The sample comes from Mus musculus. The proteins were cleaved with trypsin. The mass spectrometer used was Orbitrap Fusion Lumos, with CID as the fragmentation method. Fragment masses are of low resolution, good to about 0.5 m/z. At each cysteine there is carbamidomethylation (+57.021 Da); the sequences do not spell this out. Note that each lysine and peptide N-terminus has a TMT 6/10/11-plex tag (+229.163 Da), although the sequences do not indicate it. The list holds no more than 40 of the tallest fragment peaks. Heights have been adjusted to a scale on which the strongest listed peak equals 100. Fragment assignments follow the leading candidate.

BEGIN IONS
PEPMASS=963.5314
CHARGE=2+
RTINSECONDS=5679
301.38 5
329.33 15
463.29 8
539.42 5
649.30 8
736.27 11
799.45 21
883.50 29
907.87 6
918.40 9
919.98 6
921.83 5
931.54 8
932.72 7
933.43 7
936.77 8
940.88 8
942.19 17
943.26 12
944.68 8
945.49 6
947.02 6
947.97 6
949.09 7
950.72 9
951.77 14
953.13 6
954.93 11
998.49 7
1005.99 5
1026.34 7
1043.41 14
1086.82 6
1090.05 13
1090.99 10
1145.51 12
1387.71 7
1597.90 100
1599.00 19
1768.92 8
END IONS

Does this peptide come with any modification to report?
No, nothing to report.

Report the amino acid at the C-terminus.
Lysine, i.e. K.

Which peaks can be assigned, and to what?
1597.90 y11, 883.50 y5, 799.45 y11^2, 1599.00 y11 13C, 329.33 b1, 1043.41 b7, 1145.51 y7, 736.27 y4, 649.30 y3, 463.29 y2, 998.49 y6, 1387.71 y9, 1026.34 b7-17, 301.38 a1, 539.42 b3

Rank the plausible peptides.
* VPLNQFDFSWSK (confidence 0.99)

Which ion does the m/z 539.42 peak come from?
The m/z 539.42 peak is b3, meaning the first 3 residues (VPL), charge 1+.

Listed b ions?
b1, b3 and b7.

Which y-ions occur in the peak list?
y2, y3, y4, y5, y6, y7, y9 and y11.

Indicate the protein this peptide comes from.
ATP-dependent RNA helicase DDX18 (Ddx18, Q8K363), residues 536 to 547.